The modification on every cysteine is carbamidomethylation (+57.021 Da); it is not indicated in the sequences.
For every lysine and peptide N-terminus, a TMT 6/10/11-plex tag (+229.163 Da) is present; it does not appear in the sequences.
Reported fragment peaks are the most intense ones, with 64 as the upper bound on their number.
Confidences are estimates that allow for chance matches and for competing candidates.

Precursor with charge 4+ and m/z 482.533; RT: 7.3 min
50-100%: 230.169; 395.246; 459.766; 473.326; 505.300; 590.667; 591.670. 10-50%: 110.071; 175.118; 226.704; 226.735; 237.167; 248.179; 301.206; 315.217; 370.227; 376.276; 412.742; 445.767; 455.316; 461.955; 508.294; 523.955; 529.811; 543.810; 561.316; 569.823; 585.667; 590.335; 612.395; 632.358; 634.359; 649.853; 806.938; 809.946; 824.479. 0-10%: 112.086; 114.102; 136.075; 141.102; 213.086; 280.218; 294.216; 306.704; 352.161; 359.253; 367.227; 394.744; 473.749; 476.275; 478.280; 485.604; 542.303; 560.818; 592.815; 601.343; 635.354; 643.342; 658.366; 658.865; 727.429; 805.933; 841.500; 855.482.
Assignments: 376.276 is y(1) +K | 473.326 is y(2) +P | 237.167 is y(2)++ | 315.217 is y(3)++ +R | 841.500 is y(5) +PD | 505.300 is y(7)++ +PA | 569.823 is y(8)++ +E | 294.216 is b(1)++ +K | 395.246 is b(3)++ +SD | 459.766 is b(4)++ +E | 508.294 is b(5)++ +P | 543.810 is b(6)++ +A | 649.853 is b(8)++ +PD | 485.604 is b(9)+++ +R | 359.253 is y(1)-NH3 | 455.316 is y(2)-H2O | 612.395 is y(3)-NH3 | 306.704 is y(3)-NH3++ | 727.429 is y(4)-NH3 | 824.479 is y(5)-NH3 | 412.742 is y(5)-NH3++ | 560.818 is y(8)-H2O++ | 561.316 is y(8)-NH3++ | 478.280 is p-NH3++++ | 213.086 is PD internal | 112.086 is imm R-NH3 | 230.169 is intact tag
Likeliest peptide: KSDEPAPDRPK, 99%
Elemental formula: C76[13C]12H146N19[15N]3O25 | Share of listed intensity explained: 52% | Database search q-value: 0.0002 | Measured neutral mass: 1926.103 Da | Order not fixed by the main ion series: S2-D3, P7-D8

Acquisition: The analysed material came from Arabidopsis thaliana. Sample details: material: whole seedlings. The peptides result from digestion with trypsin. Fragmentation was carried out by HCD, with Q Exactive as the instrument.